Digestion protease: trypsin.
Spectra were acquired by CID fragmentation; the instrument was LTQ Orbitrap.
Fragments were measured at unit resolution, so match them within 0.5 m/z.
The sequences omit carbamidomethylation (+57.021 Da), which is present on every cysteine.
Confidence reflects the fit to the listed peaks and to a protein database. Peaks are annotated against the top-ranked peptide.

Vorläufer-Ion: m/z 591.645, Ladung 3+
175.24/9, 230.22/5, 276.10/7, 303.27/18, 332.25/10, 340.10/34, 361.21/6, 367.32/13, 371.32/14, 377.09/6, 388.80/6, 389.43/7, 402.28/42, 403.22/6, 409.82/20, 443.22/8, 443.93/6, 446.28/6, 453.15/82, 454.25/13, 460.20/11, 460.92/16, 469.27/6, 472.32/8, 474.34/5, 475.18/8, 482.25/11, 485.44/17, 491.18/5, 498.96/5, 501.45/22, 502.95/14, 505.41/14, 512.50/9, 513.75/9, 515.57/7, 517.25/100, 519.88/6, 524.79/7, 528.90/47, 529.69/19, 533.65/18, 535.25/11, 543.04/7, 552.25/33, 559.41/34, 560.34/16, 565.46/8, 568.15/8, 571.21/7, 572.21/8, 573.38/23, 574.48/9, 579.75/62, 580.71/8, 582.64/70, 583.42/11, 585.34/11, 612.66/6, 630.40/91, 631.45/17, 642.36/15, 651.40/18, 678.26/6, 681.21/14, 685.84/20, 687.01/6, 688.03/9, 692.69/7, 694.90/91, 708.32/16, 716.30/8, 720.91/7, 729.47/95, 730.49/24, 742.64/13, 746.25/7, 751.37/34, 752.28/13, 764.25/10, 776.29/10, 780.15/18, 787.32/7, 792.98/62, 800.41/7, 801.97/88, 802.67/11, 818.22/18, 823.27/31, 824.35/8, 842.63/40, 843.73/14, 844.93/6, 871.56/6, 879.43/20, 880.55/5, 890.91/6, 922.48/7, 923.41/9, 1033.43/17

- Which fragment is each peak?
  175.24 y1+ +R
371.32 y3+ +PV
764.25 y6+ +YET
565.46 y9++ +HVE
694.90 y12++ +STA
751.37 y13++ +I
501.45 y13+++
801.97 y14++ +T
535.25 y14+++
573.38 b6+
505.41 b10++
367.32 b4-H2O+
472.32 y4+ or b5+
642.36 b12-H2O++ or y11-H2O++
651.40 y11++ or b12++
574.48 b6+ M+1

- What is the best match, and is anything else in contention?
  GITISTAHVEYETPVR
Chance of being right: 99%

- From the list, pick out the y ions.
  y1, y3, y6, y9, y12, y13 and y14.